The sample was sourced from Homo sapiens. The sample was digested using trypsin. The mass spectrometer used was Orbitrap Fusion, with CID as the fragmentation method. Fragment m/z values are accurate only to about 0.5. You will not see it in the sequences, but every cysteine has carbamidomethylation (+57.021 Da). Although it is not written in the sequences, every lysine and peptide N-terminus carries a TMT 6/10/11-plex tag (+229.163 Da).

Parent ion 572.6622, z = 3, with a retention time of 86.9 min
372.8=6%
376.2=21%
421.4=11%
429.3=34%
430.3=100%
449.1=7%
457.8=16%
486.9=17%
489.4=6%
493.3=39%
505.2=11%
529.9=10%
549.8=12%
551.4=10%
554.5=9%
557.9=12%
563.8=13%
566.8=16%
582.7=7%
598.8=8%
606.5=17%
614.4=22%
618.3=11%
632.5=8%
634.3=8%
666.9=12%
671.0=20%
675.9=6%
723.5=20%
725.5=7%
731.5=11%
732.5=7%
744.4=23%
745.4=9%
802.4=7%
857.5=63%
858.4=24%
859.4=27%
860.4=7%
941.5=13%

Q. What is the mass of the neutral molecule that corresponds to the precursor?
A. Taking the proton mass 1.00728 off the m/z and then multiplying by 3 gives 1714.965 Da.

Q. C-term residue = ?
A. Lysine, symbol K.

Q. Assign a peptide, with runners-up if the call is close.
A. AIMAQLPQEEK
Conf.: almost certain, 99%

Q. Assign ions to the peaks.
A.
376.2	y1
505.2	y2
634.3	y3
859.4	y5
430.3	y5²⁺
486.9	y6²⁺
744.4	b5
372.8	b5²⁺
857.5	b6
429.3	b6²⁺
606.5	b9²⁺
671.0	b10²⁺
421.4	y5-H2O²⁺
566.8	prec-H2O³⁺
745.4	b5 iso1
858.4	b6 iso1
860.4	y5 iso1